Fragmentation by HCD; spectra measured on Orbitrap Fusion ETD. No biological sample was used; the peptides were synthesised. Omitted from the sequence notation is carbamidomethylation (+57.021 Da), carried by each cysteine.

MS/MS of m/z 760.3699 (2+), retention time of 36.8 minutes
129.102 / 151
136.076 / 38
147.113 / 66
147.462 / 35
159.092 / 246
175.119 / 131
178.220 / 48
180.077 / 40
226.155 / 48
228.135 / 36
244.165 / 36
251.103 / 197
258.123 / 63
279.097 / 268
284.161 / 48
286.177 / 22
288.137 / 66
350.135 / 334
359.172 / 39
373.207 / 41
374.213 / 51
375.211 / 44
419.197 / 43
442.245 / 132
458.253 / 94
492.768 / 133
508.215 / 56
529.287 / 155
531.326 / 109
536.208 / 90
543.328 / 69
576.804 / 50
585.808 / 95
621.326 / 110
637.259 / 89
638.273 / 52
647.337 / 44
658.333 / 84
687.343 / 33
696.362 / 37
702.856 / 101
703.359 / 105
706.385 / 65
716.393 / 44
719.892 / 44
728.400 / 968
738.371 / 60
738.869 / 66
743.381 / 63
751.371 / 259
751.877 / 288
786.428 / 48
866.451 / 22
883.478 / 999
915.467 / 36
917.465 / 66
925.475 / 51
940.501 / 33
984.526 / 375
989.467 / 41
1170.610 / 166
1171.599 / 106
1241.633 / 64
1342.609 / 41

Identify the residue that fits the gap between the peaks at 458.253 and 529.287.
Observed 71.034, residue mass 71.037, matched to alanine (A).

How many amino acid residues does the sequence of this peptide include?
Residues: 12.

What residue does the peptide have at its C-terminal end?
Arginine, i.e. R.

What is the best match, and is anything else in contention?
DYAWTPKEAPWR
ID confidence: 99%

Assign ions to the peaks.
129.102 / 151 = unknown
136.076 / 38 = immonium Y
147.113 / 66 = unknown
147.462 / 35 = unknown
159.092 / 246 = immonium W
175.119 / 131 = y1
178.220 / 48 = unknown
180.077 / 40 = unknown
226.155 / 48 = int PK
228.135 / 36 = unknown
244.165 / 36 = unknown
251.103 / 197 = a2
258.123 / 63 = int AW
279.097 / 268 = b2
284.161 / 48 = unknown
286.177 / 22 = unknown
288.137 / 66 = int WT
350.135 / 334 = b3
359.172 / 39 = int AWT
373.207 / 41 = unknown
374.213 / 51 = unknown
375.211 / 44 = unknown
419.197 / 43 = unknown
442.245 / 132 = y7²⁺
458.253 / 94 = y3
492.768 / 133 = y8²⁺
508.215 / 56 = a4
529.287 / 155 = y4
531.326 / 109 = unknown
536.208 / 90 = b4
543.328 / 69 = unknown
576.804 / 50 = y9-H2O²⁺
585.808 / 95 = y9²⁺
621.326 / 110 = y10²⁺
637.259 / 89 = b5
638.273 / 52 = b5 isotope
647.337 / 44 = unknown
658.333 / 84 = y5
687.343 / 33 = unknown
696.362 / 37 = unknown
702.856 / 101 = y11²⁺
703.359 / 105 = y11²⁺ isotope
706.385 / 65 = unknown
716.393 / 44 = unknown
719.892 / 44 = unknown
728.400 / 968 = unknown
738.371 / 60 = unknown
738.869 / 66 = unknown
743.381 / 63 = unknown
751.371 / 259 = parent-H2O²⁺
751.877 / 288 = parent-H2O²⁺ isotope
786.428 / 48 = y6
866.451 / 22 = y7-NH3
883.478 / 999 = y7
915.467 / 36 = unknown
917.465 / 66 = unknown
925.475 / 51 = unknown
940.501 / 33 = unknown
984.526 / 375 = y8
989.467 / 41 = unknown
1170.610 / 166 = y9
1171.599 / 106 = y9 isotope
1241.633 / 64 = y10
1342.609 / 41 = unknown

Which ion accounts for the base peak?
What appears at m/z 883.478 is y7, namely the last 7 residues (PKEAPWR), charge 1+.

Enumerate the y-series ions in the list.
y1, y3, y4, y5, y6, y7, y8, y9, y10 and y11.